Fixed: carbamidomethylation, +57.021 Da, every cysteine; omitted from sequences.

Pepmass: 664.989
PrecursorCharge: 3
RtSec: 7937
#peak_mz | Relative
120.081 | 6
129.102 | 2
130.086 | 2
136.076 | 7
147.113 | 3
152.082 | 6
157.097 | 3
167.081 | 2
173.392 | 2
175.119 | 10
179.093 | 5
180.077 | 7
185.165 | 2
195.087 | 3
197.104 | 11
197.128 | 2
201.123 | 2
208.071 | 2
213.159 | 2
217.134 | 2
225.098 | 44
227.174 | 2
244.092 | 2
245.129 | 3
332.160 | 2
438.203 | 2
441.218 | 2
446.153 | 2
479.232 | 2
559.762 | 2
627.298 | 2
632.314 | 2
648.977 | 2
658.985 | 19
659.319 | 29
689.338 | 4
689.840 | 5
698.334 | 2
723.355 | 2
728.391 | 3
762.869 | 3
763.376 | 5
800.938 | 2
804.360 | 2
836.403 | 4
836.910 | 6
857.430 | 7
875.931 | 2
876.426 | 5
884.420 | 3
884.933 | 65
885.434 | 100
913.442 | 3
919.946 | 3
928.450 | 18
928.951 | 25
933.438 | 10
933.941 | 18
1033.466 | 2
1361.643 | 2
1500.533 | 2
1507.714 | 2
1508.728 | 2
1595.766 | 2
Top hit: HSPFFSNYRPQFYFR
Estimated confidence: 0.99
Modified residues: none
Formula: C97H125N25O22
Theoretical neutral mass: 1991.9431 Da
Share of listed intensity explained: 76%
Bond coverage: 7 of 14
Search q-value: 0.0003
Order not fixed by the main ion series: P3-F4, S6-R9, P10-Q11, F12-F14
Ions assigned: 175.119: y1; 632.314: y4; 857.430: y6; 689.338: y10²⁺; 762.869: y11²⁺; 884.933: y13²⁺; 928.450: y14²⁺; 225.098: b2; 1361.643: b11; 1507.714: y11-NH3; 875.931: y13-H2O²⁺; 876.426: y13-NH3²⁺; 559.762: b9-H2O²⁺; 197.104: a2; 658.985: precursor-H2O³⁺; 659.319: precursor-NH3³⁺; 217.134: int. PF-CO; 245.129: int. PF; 332.160: int. SPF; 479.232: int. SPFF; 120.081: Imm-F; 136.076: Imm-Y; 689.840: y10²⁺ 13C; 885.434: y13²⁺ 13C; 928.951: y14²⁺ 13C; 1508.728: y11-NH3 13C

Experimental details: Sample conditions: organism: human gut microbiota; material: fecal microbes (stool). Peptides were generated by digestion with trypsin. Fragment spectra were generated by HCD and measured on Orbitrap Fusion.